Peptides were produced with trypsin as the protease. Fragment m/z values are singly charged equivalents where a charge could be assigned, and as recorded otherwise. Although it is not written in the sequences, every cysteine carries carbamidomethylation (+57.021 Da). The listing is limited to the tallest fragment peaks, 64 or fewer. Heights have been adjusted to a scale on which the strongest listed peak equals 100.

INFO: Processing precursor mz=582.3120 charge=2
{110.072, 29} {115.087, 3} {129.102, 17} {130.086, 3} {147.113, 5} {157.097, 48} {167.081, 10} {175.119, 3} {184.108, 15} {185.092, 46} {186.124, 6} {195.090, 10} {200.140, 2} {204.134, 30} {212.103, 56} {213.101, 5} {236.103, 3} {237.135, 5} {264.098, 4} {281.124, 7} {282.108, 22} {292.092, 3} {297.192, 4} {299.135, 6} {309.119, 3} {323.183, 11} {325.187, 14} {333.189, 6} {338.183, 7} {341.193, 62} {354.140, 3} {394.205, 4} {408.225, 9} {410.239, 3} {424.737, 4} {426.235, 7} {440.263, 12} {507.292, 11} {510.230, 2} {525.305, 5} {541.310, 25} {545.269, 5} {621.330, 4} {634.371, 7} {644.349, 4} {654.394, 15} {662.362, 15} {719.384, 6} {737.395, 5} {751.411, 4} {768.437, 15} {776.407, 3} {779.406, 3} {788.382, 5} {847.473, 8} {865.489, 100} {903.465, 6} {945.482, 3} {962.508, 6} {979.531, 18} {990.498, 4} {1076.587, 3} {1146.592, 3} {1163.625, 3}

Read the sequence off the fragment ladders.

From precursor m/z 582.3120 and charge 2+, the neutral mass comes to 1162.609 Da.

y ions read from the C-terminal end; the starting point is water plus a proton (19.018):
y1 147.113: +128.095 = K
y2 204.134: +57.021 = G
y3 341.193: +137.059 = H
y4 440.263: +99.070 = V
y5 541.310: +101.047 = T
y6 654.394: +113.084 = L/I
y7 768.437: +114.043 = N
y8 865.489: +97.052 = P
y9 979.531: +114.042 = N
y10 1076.587: +97.056 = P
Step from the last y ion to MH+: 87.03 = S

b series, read from the N-terminus, beginning at a proton (1.007):
b2 185.092: +184.085 = a gap that may be P + S (this step gives no order)
b3 299.135: +114.043 = N
b5 510.230: +211.095 = a gap that may be N + P (this step gives no order)

The matched peptide reads SPNPNITVHGK and has a calculated mass of 1162.609 Da. Note that the steps do not separate L from I.

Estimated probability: 0.99
Peak labels: 110.072 [Imm-H] | 129.102 [y1-H2O] | 130.086 [y1-NH3] | 147.113 [y1] | 157.097 [a2] | 167.081 [b2-H2O] | 184.108 [internal PN-CO] | 185.092 [b2] | 186.124 [y2-H2O] | 204.134 [y2] | 212.103 [internal PN] | 237.135 [internal VH] | 281.124 [b3-H2O] | 282.108 [b3-NH3] | 299.135 [b3] | 323.183 [y3-H2O] | 325.187 [internal PNI] | 338.183 [internal TVH] | 341.193 [y3] | 424.737 [y8-NH3^2+] | 426.235 [internal PNIT] | 440.263 [y4] | 510.230 [b5] | 525.305 [internal PNITV] | 541.310 [y5] | 654.394 [y6] | 662.362 [internal PNITVH] | 751.411 [y7-NH3] | 768.437 [y7] | 847.473 [y8-H2O] | 865.489 [y8] | 962.508 [y9-NH3] | 979.531 [y9] | 1076.587 [y10] | 1163.625 [prec]